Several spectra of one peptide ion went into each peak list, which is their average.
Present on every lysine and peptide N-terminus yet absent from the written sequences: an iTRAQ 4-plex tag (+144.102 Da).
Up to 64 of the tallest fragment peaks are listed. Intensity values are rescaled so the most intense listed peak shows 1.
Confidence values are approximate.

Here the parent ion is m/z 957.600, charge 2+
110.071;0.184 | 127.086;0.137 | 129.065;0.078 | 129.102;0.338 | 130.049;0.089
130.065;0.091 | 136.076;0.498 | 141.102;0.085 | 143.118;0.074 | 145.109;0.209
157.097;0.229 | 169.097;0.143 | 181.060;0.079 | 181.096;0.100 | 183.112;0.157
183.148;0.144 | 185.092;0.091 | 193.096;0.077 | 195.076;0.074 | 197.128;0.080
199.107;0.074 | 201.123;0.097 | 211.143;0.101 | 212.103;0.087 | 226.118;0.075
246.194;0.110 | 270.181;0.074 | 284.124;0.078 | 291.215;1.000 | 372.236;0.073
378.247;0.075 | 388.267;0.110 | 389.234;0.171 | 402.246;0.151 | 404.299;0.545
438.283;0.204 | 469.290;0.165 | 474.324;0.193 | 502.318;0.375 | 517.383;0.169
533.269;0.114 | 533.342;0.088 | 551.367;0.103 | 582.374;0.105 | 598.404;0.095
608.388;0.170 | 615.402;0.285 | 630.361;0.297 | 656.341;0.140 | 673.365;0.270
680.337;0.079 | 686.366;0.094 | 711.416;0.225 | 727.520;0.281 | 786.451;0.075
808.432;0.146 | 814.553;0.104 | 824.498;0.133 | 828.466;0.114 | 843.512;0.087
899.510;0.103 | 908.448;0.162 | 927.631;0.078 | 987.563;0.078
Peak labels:
291.215 y1
404.299 y2
517.383 y3
727.520 y5
814.553 y6
927.631 y7
372.236 b2
469.290 b3
582.374 b4
711.416 b5
824.498 b6
987.563 b7
136.076 immonium Y
145.109 tag ion
Assignment: LNPLELYLSPLLIK (confidence 99%)
Modified residues: only the fixed ones
Molecular formula: C87[13C]6H156N18[15N]2O22
Calculated monoisotopic mass: 1913.1845 Da
Matched intensity: 36%
Order taken from the database: L1-N2, P10-L11

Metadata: The analysed material came from Plasmodium falciparum. Note that fragmentation was by HCD.